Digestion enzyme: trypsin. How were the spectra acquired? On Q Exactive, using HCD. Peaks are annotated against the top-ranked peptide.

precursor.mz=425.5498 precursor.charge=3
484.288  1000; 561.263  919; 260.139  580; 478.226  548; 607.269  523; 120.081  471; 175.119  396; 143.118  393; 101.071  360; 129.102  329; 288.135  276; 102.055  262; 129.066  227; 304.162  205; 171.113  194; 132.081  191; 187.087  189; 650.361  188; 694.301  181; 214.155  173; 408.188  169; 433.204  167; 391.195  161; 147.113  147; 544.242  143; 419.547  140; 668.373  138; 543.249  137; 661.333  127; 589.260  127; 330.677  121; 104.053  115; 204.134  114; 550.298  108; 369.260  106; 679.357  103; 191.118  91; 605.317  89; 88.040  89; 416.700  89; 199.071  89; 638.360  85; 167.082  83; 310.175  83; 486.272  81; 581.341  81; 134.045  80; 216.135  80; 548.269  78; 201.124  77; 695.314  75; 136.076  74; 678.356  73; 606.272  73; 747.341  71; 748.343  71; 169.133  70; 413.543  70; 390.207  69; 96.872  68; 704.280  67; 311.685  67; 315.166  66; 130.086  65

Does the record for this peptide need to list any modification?
The answer is no.

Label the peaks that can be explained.
b(4): 484.288
y(4): 478.226
y(5): 607.269
y(1): 175.119
immonium E: 102.055
y(2): 304.162
b(6)-H2O: 650.361
y(6): 694.301
y(3): 391.195
p-H2O+++: 419.547
b(6): 668.373
y(5)-H2O: 589.260
b(3): 369.260
immonium D: 88.040
b(5): 581.341
b(7)-H2O++: 390.207

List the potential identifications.
RLVDPSESSER (very high)

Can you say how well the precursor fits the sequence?
The calculated value is m/z 425.5494, and the resulting error is +1.0 ppm.

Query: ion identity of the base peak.
The peak at m/z 484.288 is assigned to b(4), which represents the first 4 residues (RLVD), charge 1+.